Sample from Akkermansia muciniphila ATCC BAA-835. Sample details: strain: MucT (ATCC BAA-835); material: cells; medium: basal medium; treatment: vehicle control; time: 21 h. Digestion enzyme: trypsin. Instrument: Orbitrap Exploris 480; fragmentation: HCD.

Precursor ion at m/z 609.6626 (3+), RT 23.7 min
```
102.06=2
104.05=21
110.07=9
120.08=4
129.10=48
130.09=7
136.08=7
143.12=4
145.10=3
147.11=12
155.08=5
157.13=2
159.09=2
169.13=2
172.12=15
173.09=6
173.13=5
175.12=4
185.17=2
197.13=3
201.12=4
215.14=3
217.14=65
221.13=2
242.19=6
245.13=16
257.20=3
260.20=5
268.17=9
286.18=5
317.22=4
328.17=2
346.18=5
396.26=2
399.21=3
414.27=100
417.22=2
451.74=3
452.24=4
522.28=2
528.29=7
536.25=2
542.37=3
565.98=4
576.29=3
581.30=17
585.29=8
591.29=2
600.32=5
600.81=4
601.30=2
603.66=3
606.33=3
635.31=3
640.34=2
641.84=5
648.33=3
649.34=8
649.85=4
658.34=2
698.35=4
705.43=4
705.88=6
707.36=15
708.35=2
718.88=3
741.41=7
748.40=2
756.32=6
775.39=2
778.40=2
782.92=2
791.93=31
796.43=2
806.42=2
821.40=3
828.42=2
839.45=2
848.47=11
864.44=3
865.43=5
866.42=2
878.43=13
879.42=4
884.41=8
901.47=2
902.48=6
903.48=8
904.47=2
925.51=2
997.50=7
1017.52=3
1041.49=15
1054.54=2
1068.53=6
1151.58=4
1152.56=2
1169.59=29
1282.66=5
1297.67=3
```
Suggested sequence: MLTALKKYGYEDPGLK
Chance of being right: 0.99
Modified residues: none | Protein: Protein tyrosine phosphatase (Amuc_0736, B2UQ37) | Taxon: Akkermansia muciniphila | Measured neutral mass: 1825.966 Da | Residues the ladder does not order: E11-D12
Peak labels:
mz,ion
414.27,y_4
217.14,a_2
129.10,y_1-H2O
791.93,y_14^2
1169.59,y_10
104.05,Imm-M
245.13,b_2
1041.49,y_9
707.36,b_12^2
878.43,y_8
147.11,y_1
848.47,y_15^2
268.17,int(PGL)
585.29,y_10^2
649.34,y_11^2
136.08,Imm-Y
528.29,y_14^3
130.09,y_1-NH3
741.41,y_13^2
242.19,y_2-H2O
705.88,y_12^2
173.09,int(TA)
286.18,int(LTA)
346.18,b_3
155.08,int(PG)
260.20,y_2
565.98,y_15^3
317.22,y_3
1151.58,y_10-H2O
698.35,b_12-H2O^2
603.66,parent-H2O^3
576.29,y_10-H2O^2
215.14,int(LT)
257.20,int(KK)
145.10,int(TA-CO)
399.21,b_4-H2O
197.13,int(LT-H2O)
821.40,y_7
1297.67,y_11
658.34,y_6
328.17,b_3-H2O
102.06,Imm-E
396.26,y_4-H2O
417.22,b_4
775.39,b_14-H2O^2
782.92,y_14-H2O^2
1152.56,y_10-NH3